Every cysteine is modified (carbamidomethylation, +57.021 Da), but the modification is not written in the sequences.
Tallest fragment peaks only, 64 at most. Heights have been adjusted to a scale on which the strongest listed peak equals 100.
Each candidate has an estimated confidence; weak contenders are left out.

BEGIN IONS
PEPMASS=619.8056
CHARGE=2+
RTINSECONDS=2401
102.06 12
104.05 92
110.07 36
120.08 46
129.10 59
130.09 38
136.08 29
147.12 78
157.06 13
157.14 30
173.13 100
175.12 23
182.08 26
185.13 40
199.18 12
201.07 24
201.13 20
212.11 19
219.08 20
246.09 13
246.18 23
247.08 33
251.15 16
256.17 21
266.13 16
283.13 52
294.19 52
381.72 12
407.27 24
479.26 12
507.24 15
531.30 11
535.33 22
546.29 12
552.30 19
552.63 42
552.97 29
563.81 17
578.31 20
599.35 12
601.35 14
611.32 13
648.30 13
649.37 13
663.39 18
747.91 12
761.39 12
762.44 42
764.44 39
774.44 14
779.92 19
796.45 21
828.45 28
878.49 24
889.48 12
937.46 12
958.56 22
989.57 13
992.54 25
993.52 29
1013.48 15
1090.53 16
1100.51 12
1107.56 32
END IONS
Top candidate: MN[+0.9840]NNTQQLFK (leaning); or MNN[+0.9840]NTQQLFK (doubtful)
The site of the modification is ambiguous.
Fragment assignments under the best match: y1+ at 147.12; y2+ at 294.19; y3+ at 407.27; y4+ at 535.33; y5+ at 663.39; y6+ at 764.44; y7+ at 878.49; y8+ at 992.54; y9+ at 1107.56; b2+ at 247.08; y1-H2O+ at 129.10; y1-NH3+ at 130.09; y9-NH3+ at 1090.53; a2+ at 219.08; immonium M at 104.05; immonium F at 120.08

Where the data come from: Experimental condition: material: bacterial cells; medium: meat simulation medium; time: exponential growth phase. Enzyme: trypsin. Fragment spectra were generated by HCD and measured on Q Exactive HF-X.